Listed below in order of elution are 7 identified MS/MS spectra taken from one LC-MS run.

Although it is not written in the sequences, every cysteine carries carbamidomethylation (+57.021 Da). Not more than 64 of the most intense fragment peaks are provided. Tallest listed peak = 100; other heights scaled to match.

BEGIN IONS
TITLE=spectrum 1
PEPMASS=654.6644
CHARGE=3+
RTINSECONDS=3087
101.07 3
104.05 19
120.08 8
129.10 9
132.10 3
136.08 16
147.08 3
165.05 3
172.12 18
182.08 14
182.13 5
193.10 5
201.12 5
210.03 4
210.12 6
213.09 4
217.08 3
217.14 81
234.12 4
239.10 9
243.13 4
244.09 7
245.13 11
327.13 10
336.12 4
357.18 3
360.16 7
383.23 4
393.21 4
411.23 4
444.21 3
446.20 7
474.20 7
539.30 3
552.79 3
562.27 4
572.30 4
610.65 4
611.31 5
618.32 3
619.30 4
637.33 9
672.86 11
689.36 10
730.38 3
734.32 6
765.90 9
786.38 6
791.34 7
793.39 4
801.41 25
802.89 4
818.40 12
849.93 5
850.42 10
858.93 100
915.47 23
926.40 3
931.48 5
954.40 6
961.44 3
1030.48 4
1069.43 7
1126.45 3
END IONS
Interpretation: MIDAADREKIEASRNEL via the M+1 peak
Confidence: very high, 99%
Mods: none; Calculated mass: 1959.9684 Da; Taxon: Homo sapiens; Order taken from the database: R7-K9, S13-E16
What each peak is: [(132.10, "y1"), (618.32, "y5"), (689.36, "y6"), (818.40, "y7"), (931.48, "y8"), (672.86, "y11^2+"), (730.38, "y12^2+"), (765.90, "y13^2+"), (801.41, "y14^2+"), (858.93, "y15^2+"), (915.47, "y16^2+"), (610.65, "y16^3+"), (245.13, "b2"), (360.16, "b3"), (572.30, "b10^2+"), (243.13, "y2-18"), (357.18, "y3-18"), (849.93, "y15-18^2+"), (850.42, "y15-17^2+"), (217.14, "a2"), (244.09, "int(NE)"), (104.05, "imm(M)")]

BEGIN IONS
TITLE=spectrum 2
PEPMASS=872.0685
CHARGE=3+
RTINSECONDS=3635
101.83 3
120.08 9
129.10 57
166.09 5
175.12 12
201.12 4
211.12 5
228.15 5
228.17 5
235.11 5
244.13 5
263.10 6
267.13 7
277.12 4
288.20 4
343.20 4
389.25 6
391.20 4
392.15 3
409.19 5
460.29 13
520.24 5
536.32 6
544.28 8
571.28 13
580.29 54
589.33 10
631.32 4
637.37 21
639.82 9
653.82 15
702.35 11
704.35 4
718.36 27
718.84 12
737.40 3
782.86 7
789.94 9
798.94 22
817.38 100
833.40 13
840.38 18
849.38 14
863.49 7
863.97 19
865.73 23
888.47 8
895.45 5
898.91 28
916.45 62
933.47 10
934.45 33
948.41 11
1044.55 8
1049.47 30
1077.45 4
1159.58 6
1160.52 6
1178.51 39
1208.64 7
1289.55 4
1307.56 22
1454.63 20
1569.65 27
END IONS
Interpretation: ARQSTSADVKDFEEDTDEEATLR via the M+1 peak
Confidence: very high, 99%
Mods: none; Calculated mass: 2612.1838 Da; Taxon: Homo sapiens; Order taken from the database: A1-R2, Q3-T5
What each peak is: [(175.12, "y1"), (288.20, "y2"), (389.25, "y3"), (460.29, "y4"), (589.33, "y5"), (718.36, "y6"), (833.40, "y7"), (934.45, "y8"), (1049.47, "y9"), (1178.51, "y10"), (1307.56, "y11"), (1454.63, "y12"), (1569.65, "y13"), (849.38, "y14^2+"), (898.91, "y15^2+"), (228.15, "b2"), (544.28, "b5"), (631.32, "b6"), (702.35, "b7"), (817.38, "b8"), (409.19, "b8^2+"), (916.45, "b9"), (1044.55, "b10"), (1159.58, "b11"), (580.29, "b11^2+"), (653.82, "b12^2+"), (782.86, "b14^2+"), (840.38, "b15^2+"), (948.41, "b17^2+"), (1077.45, "b19^2+"), (1160.52, "y10-18"), (1289.55, "y11-18"), (211.12, "b2-17"), (571.28, "b11-18^2+"), (865.73, "p-18^3+"), (228.17, "int(VK)"), (235.11, "int(DF-28)"), (244.13, "int(KD)"), (263.10, "int(DF)"), (277.12, "int(FE)"), (343.20, "int(DVK)"), (391.20, "int(KDF)"), (392.15, "int(DFE)"), (520.24, "int(KDFE)"), (120.08, "imm(F)")]

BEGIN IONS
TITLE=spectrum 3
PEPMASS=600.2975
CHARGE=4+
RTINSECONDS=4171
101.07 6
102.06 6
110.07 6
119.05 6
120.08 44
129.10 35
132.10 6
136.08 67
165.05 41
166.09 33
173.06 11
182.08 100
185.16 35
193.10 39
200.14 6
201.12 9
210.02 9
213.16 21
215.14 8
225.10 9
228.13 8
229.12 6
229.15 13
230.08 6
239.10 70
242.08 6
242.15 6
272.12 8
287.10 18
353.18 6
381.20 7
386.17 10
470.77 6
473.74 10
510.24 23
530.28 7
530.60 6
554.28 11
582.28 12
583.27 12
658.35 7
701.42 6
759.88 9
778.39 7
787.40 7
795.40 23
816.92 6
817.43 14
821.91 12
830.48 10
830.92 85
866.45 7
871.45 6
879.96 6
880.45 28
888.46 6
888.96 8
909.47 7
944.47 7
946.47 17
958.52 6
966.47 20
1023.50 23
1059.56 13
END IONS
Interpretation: SHREPPLELKDTDAAVGDNIGY via the M+1 peak
Confidence: very high, 99%
Mods: none; Calculated mass: 2396.1608 Da; Taxon: Homo sapiens; Order taken from the database: S1-H2, P5-L7, K10-D13, G17-D18
What each peak is: [(182.08, "y1"), (239.10, "y2"), (944.47, "y18^2+"), (225.10, "b2"), (381.20, "b3"), (510.24, "b4"), (817.43, "b7"), (946.47, "b8"), (473.74, "b8^2+"), (1059.56, "b9"), (530.28, "b9^2+"), (759.88, "b13^2+"), (795.40, "b14^2+"), (530.60, "b14^3+"), (830.92, "b15^2+"), (554.28, "b15^3+"), (880.45, "b16^2+"), (966.47, "b18^2+"), (1023.50, "b19^2+"), (821.91, "b15-18^2+"), (871.45, "b16-18^2+"), (173.06, "int(GD)"), (200.14, "int(NI-28)"), (228.13, "int(NI)"), (230.08, "int(DN)"), (242.15, "int(AAV)"), (272.12, "int(VGD)"), (287.10, "int(GDN)"), (386.17, "int(VGDN)"), (102.06, "imm(E)"), (110.07, "imm(H)"), (136.08, "imm(Y)")]

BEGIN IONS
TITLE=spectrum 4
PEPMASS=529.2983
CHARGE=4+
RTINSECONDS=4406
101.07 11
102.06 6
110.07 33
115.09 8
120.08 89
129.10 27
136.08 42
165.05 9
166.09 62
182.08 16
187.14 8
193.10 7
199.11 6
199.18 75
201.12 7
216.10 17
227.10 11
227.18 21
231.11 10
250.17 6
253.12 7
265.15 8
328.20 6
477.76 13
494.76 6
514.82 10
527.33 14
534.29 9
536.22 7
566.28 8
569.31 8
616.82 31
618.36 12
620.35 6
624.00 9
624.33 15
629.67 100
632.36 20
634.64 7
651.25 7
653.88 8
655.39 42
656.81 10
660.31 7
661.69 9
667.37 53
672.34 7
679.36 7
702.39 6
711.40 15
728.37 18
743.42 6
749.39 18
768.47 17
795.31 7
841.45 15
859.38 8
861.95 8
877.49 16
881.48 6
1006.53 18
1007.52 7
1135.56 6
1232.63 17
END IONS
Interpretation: LLAVRSIQPEEKERIGQF via the M+1 peak
Confidence: very high, 98%
Mods: none; Calculated mass: 2112.1691 Da; Taxon: Homo sapiens; Order taken from the database: A3-Q8, R14-Q17
What each peak is: [(166.09, "y1"), (620.35, "y5"), (749.39, "y6"), (877.49, "y7"), (1006.53, "y8"), (1135.56, "y9"), (1232.63, "y10"), (616.82, "y10^2+"), (629.67, "y16^3+"), (667.37, "y17^3+"), (227.18, "b2"), (494.76, "y8-18^2+"), (672.34, "y11-17^2+"), (728.37, "y12-18^2+"), (199.18, "a2"), (199.11, "int(PE-28)"), (201.12, "int(SI)"), (227.10, "int(PE)"), (527.33, "int(KERI)"), (101.07, "imm(Q)"), (102.06, "imm(E)"), (120.08, "imm(F)")]

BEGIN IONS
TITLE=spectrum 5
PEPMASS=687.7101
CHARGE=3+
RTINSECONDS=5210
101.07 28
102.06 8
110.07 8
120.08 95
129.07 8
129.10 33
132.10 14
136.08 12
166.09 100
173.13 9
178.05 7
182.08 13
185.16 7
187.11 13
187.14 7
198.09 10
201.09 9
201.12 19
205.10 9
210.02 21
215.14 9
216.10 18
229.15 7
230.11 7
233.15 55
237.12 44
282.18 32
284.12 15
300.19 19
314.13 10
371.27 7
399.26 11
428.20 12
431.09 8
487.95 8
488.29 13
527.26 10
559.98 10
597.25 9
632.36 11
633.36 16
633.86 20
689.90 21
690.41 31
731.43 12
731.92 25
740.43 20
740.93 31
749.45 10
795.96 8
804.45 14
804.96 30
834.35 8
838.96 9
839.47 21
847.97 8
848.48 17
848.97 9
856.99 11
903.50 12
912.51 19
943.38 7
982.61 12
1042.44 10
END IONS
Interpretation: VSLVKDLARPGEITQSQAF via the M+2 peak
Confidence: high, 90%
Other candidates: VSLVKDLARPGEITQSQ(deam)AF via the M+1 peak, very low, 10%
Either deamidation, or the instrument picked a heavier isotope.
Mods: none; Calculated mass: 2058.1110 Da; Taxon: Homo sapiens; Order taken from the database: V1-S2, K5-R9, P10-E12
What each peak is (top candidate): [(166.09, "y1"), (237.12, "y2"), (187.11, "b2"), (300.19, "b3"), (399.26, "b4"), (982.61, "b9"), (633.36, "b12^2+"), (689.90, "b13^2+"), (740.43, "b14^2+"), (804.45, "b15^2+"), (847.97, "b16^2+"), (282.18, "b3-18"), (731.43, "b14-18^2+"), (731.92, "b14-17^2+"), (838.96, "b16-18^2+"), (839.47, "b16-17^2+"), (903.50, "b17-17^2+"), (371.27, "a4"), (173.13, "int(SL-28)"), (187.14, "int(IT-28)"), (198.09, "int(QS-18)"), (201.12, "int(SL)"), (215.14, "int(IT)"), (216.10, "int(QS)"), (230.11, "int(TQ)"), (284.12, "int(PGE)"), (101.07, "imm(Q)"), (102.06, "imm(E)"), (120.08, "imm(F)"), (633.86, "b12^2+ iso1"), (690.41, "b13^2+ iso1"), (740.93, "b14^2+ iso1"), (804.96, "b15^2+ iso1"), (848.48, "b16^2+ iso1")]

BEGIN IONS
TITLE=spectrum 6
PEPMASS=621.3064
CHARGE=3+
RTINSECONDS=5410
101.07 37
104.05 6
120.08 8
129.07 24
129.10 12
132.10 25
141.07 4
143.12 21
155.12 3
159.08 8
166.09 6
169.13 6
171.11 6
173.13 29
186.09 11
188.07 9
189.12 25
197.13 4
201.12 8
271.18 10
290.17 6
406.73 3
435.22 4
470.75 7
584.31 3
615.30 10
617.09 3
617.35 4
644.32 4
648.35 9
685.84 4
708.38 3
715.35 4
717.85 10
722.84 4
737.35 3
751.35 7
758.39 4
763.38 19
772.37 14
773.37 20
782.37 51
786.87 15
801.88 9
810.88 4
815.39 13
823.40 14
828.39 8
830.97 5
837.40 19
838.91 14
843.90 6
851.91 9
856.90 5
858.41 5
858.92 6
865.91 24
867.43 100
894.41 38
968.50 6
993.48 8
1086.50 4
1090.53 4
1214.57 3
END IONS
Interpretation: GAGLERMGPVMDRMATGL
Confidence: very high, 99%
Mods: none; Calculated mass: 1860.9008 Da; Taxon: Homo sapiens; Order taken from the database: G1-A2
What each peak is: [(132.10, "y1"), (189.12, "y2"), (290.17, "y3"), (648.35, "y6"), (763.38, "y7"), (894.41, "y8"), (993.48, "y9"), (1090.53, "y10"), (717.85, "y13^2+"), (782.37, "y14^2+"), (838.91, "y15^2+"), (867.43, "y16^2+"), (129.07, "b2"), (186.09, "b3"), (584.31, "b6"), (715.35, "b7"), (772.37, "b8"), (435.22, "b9^2+"), (968.50, "b10"), (1214.57, "b12"), (685.84, "b13^2+"), (751.35, "b14^2+"), (786.87, "b15^2+"), (837.40, "b16^2+"), (865.91, "b17^2+"), (171.11, "y2-18"), (773.37, "y14-18^2+"), (858.41, "y16-18^2+"), (858.92, "y16-17^2+"), (828.39, "b16-18^2+"), (856.90, "b17-18^2+"), (101.07, "a2"), (615.30, "p-18^3+"), (141.07, "int(TG-18)"), (159.08, "int(TG)"), (169.13, "int(PV-28)"), (197.13, "int(PV)"), (104.05, "imm(M)")]

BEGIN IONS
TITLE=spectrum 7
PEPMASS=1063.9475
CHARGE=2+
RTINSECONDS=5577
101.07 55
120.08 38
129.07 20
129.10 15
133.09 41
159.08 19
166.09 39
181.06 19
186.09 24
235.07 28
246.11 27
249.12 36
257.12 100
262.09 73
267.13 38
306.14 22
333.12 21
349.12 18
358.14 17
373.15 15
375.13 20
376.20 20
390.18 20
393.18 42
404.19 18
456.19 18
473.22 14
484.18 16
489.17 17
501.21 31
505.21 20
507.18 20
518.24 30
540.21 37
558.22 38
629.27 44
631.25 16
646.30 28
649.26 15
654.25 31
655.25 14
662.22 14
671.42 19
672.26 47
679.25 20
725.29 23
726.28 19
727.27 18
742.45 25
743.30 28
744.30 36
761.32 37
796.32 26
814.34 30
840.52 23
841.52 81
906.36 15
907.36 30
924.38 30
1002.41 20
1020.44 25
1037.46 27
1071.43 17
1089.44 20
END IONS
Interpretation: AGQFNQDYLSGMAANM(ox)SGTF via the M+1 peak
Confidence: very high, 99%
Mods: oxidation on M16; Calculated mass: 2124.8881 Da; Taxon: Homo sapiens; Order taken from the database: A1-G2, G11-M12, M16-G18
What each peak is: [(166.09, "y1"), (267.13, "y2"), (558.22, "y5"), (672.26, "y6"), (743.30, "y7"), (814.34, "y8"), (1002.41, "y10"), (1089.44, "y11"), (129.07, "b2"), (257.12, "b3"), (404.19, "b4"), (518.24, "b5"), (646.30, "b6"), (761.32, "b7"), (924.38, "b8"), (1037.46, "b9"), (249.12, "y2-18"), (306.14, "y3-18"), (393.18, "y4-18"), (540.21, "y5-18"), (654.25, "y6-18"), (725.29, "y7-18"), (726.28, "y7-17"), (796.32, "y8-18"), (1071.43, "y11-18"), (501.21, "b5-17"), (629.27, "b6-17"), (744.30, "b7-17"), (906.36, "b8-18"), (907.36, "b8-17"), (1020.44, "b9-17"), (101.07, "a2"), (376.20, "a4"), (159.08, "int(GT)"), (186.09, "int(GQ)"), (235.07, "int(M(ox)S)"), (246.11, "int(SGT)"), (262.09, "int(NM(ox))"), (333.12, "int(ANM(ox))"), (349.12, "int(NM(ox)S)"), (358.14, "int(NQD)"), (390.18, "int(QFN)"), (505.21, "int(FNQD)"), (120.08, "imm(F)")]

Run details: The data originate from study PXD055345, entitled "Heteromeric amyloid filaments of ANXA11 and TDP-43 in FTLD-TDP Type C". The analysed material came from Homo sapiens. Experimental condition: material: prefrontal cortex, sarkosyl-insoluble filament extract; clinical group: FTLD-TDP type C; extract: sarkosyl-insoluble, chymotrypsin digest; fraction: 1. The digest was prepared with chymotrypsin. The mass spectrometer used was Q Exactive Plus, with HCD as the fragmentation method.